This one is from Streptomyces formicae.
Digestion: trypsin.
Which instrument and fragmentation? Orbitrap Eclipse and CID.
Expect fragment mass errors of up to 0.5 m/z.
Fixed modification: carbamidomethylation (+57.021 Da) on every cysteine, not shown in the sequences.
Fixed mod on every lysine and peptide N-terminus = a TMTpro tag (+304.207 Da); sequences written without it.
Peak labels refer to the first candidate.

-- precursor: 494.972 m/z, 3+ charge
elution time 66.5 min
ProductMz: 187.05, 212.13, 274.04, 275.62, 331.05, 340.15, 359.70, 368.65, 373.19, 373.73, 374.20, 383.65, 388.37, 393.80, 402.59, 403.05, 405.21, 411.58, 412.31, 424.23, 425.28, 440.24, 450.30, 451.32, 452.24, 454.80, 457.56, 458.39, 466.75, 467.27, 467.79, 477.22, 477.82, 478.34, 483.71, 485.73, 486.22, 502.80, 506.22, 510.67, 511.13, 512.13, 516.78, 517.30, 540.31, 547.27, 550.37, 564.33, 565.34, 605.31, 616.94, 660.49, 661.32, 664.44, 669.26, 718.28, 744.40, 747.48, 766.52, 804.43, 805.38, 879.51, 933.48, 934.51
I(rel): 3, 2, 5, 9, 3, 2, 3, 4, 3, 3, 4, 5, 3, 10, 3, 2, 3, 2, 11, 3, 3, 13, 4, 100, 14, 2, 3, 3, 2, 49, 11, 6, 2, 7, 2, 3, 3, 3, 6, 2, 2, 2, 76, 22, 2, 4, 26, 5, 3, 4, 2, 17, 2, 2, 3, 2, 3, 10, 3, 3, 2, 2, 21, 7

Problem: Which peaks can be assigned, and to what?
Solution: 451.32 y1, 550.37 y2, 275.62 y2++, 412.31 y5++, 547.27 b2, 660.49 b3, 747.48 b4, 374.20 b4++, 804.43 b5, 933.48 b6, 467.27 b6++, 516.78 b7++, 393.80 b5-H2O++, 452.24 y1 isotope, 805.38 b5 isotope, 934.51 b6 isotope

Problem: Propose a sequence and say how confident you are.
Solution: EILSGEVK
Certainty: high, 99%
Other candidates: none found

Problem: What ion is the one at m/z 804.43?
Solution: The peak at m/z 804.43 is assigned to b5, which represents the first 5 residues (EILSG), charge 1+.

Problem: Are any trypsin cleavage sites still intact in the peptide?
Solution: There are none.

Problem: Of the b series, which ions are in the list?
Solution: b2, b3, b4, b5, b6 and b7.